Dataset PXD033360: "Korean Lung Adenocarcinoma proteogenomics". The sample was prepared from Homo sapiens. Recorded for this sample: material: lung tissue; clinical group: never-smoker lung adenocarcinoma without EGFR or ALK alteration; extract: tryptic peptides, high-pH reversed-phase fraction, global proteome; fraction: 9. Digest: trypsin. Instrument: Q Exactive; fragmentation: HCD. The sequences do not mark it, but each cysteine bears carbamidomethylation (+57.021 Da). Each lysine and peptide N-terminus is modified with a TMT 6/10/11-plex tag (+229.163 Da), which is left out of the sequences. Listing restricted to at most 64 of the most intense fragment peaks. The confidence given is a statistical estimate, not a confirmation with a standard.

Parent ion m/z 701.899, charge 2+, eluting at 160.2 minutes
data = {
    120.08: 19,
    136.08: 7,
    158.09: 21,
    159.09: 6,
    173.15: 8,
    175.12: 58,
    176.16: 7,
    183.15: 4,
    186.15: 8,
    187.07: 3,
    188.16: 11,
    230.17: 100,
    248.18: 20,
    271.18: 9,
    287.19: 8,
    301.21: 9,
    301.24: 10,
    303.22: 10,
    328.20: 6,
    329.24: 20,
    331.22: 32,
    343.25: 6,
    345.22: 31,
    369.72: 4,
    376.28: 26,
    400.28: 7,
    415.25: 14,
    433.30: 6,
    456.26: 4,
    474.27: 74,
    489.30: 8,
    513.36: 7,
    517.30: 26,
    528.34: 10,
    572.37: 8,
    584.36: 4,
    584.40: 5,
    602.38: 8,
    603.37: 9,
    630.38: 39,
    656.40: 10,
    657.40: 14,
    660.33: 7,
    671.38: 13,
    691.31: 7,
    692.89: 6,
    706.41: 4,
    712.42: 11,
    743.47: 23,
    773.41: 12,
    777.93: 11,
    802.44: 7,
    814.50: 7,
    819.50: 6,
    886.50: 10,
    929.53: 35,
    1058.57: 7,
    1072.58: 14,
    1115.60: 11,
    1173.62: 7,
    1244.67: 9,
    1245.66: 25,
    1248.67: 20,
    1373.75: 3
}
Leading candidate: TWLLADEGLR
Match confidence: 99%
Bonds covered: 9 of 9 | Protein: RNA polymerase II-associated protein 1 (RPAP1, Q9BWH6) | Protein positions: 1338-1347 | Organism: Homo sapiens | Order taken from the database: none
Peaks accounted for:
230.17  tag ion
474.27  y4
175.12  y1
630.38  b3
929.53  b6
331.22  b1
345.22  y3
517.30  b2
743.47  b4
158.09  y1-17
1072.58  y9
773.41  y7
1115.60  b8
886.50  y8
303.22  a1
271.18  y2-17
489.30  a2
814.50  b5
1058.57  b7
660.33  y6
159.09  imm W
328.20  y3-17
692.89  prec-18^2
456.26  y4-18
187.07  internal-AD